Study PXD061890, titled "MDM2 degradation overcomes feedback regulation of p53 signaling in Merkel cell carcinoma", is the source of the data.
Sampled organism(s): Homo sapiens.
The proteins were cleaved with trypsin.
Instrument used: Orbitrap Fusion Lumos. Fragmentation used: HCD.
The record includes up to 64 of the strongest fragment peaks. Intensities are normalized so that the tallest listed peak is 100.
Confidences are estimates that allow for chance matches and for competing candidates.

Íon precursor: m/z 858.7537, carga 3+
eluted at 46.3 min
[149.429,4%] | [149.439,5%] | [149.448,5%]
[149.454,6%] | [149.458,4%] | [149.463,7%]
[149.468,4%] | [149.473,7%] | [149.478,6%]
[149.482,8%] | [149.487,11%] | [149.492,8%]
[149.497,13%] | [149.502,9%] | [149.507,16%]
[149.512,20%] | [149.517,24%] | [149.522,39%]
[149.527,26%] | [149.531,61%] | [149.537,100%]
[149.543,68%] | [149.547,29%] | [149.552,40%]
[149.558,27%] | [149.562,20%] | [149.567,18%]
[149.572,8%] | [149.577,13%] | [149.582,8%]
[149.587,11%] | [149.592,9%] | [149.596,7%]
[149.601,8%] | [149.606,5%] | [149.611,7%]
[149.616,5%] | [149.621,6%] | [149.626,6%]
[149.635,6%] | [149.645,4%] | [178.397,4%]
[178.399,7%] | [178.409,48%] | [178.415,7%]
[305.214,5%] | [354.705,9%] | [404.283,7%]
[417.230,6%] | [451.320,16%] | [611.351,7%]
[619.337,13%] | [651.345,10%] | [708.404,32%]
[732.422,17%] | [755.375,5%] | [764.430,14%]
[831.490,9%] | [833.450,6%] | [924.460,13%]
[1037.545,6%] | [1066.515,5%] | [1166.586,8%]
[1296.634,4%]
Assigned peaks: {"451.320": "y1+", "611.351": "y2+", "708.404": "y3+", "354.705": "y3++", "1066.515": "y6+", "404.283": "b1+", "651.345": "b3+", "764.430": "b4+", "924.460": "b5+", "1037.545": "b6+", "1166.586": "b7+", "305.214": "whole tag"}
Candidate: [+304.2071]-VSC[+57.0215]LC[+57.0215]LEENVENDPC[+57.0215]K[+304.2071]
Posterior probability: 0.90
Formula: C94[13C]14H178N24[15N]4O37S3; Precursor mass error: -1.1 ppm; Cleavages seen: 10 of 15; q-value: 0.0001; Taxon: Homo sapiens; Precursor neutral mass: 2573.239 Da